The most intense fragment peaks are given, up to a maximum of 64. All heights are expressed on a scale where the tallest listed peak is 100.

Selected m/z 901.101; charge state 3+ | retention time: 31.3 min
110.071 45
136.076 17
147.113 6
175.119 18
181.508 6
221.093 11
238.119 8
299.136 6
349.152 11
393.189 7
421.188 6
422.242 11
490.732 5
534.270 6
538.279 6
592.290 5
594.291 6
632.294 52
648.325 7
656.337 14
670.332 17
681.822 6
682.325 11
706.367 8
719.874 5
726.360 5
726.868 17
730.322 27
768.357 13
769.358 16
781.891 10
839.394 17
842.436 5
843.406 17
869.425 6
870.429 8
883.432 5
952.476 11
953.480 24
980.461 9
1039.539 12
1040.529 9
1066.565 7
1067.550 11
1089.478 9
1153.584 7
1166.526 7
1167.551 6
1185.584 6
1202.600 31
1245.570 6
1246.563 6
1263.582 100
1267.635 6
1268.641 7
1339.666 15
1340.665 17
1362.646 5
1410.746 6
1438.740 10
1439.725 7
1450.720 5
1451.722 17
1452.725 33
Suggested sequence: VANNGLHYGLYHVPGEHLGGYYDR
Estimated probability: 90%
Share of listed intensity explained: 56% | Observed mass: 2700.281 Da
Annotated peaks: 110.071 imm(H); 136.076 imm(Y); 175.119 y1; 221.093 internal YG; 421.188 internal PGEH; 490.732 y8++; 534.270 internal PGEHL; 632.294 y11++; 670.332 b12++; 681.822 y12++; 706.367 b7; 719.874 b13++; 730.322 y6; 843.406 y7; 869.425 b8; 980.461 y8; 1039.539 b10; 1166.526 y10; 1185.584 b11-NH3; 1202.600 b11; 1245.570 y11-H2O; 1246.563 y11-NH3; 1263.582 y11; 1339.666 b12; 1340.665 b12 M+1; 1362.646 y12; 1438.740 b13

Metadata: Source species: Drosophila melanogaster. Conditions of this sample: strain: Schneider 2 (S2) cells; material: cultured cells; medium: Sf-900II serum-free medium. The protease here was trypsin.